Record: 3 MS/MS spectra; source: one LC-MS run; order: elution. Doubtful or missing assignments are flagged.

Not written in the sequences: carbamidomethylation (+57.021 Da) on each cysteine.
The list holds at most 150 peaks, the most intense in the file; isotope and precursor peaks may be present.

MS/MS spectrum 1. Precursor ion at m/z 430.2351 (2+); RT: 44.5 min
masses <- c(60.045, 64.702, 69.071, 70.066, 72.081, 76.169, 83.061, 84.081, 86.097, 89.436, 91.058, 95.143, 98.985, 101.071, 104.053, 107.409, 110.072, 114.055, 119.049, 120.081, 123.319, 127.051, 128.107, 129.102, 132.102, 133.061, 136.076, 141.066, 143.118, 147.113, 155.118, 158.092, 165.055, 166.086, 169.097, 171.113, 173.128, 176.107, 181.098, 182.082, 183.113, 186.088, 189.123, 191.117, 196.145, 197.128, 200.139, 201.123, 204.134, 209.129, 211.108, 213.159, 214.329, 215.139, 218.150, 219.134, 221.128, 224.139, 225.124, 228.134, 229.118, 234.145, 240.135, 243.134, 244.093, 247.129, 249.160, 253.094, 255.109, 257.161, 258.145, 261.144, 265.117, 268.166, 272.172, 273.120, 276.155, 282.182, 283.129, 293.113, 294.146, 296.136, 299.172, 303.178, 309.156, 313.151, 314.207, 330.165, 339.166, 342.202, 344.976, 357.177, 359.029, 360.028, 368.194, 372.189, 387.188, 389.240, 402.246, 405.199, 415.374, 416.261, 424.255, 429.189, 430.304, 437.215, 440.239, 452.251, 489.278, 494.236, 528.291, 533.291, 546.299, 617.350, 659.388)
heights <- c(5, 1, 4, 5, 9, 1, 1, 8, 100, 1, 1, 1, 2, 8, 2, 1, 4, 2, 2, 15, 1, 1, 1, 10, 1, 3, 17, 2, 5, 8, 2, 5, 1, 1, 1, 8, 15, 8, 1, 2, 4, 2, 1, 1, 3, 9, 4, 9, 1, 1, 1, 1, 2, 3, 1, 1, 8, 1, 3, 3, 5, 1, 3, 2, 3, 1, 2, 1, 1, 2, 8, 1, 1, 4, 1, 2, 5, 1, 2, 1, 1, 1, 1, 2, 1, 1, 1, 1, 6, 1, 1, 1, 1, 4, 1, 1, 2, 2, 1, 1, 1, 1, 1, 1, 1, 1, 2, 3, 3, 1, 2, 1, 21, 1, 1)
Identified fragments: y3 +QVR (402.246), y4 +S (489.278), y5 +G (546.299), y6 +I (659.388), b1 +[+42.0106]-A (114.055), y1-NH3 (158.092), y2-NH3 (257.161), y5-H2O (528.291), int(SIG-H2O) (240.135), int(GSQ-H2O) (255.109), int(SIG) (258.145), int(GSQ) (273.120), int(GSQV) (372.189), imm. S (60.045), imm. V (72.081), imm. L/I (86.097), imm. Q (101.071)
Peptide call: [+42.0106]-ASIGSQVR
Probability: 30%
Competing matches: none of these - 70%

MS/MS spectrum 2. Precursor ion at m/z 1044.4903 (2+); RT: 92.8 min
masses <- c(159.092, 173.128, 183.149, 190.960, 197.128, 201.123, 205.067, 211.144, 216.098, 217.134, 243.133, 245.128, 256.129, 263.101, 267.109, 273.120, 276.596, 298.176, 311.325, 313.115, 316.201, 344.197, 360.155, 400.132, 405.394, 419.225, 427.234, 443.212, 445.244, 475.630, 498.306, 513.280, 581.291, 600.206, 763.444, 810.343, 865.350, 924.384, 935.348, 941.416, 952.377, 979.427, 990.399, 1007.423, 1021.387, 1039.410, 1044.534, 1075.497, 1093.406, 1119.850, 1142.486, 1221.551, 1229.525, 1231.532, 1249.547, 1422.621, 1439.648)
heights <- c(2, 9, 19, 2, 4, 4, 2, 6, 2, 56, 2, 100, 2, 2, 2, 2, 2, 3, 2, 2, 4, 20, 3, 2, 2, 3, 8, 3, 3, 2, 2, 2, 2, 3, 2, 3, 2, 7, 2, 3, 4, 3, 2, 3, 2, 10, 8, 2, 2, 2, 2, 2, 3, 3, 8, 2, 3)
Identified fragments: no assignments
Peptide call: no confident match

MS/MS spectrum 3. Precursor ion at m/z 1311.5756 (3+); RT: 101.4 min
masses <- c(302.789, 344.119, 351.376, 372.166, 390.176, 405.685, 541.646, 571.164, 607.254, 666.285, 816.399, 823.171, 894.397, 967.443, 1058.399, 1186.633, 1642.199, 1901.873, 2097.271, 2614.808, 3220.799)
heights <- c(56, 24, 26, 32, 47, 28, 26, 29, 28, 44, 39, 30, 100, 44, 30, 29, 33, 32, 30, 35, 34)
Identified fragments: no assignments
Peptide call: unidentified

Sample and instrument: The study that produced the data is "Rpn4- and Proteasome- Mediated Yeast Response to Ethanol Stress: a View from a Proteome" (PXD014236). This sample is of Saccharomyces cerevisiae origin. Experimental condition: medium: YPD. The proteins underwent trypsin digestion. Instrument = Q Exactive HF.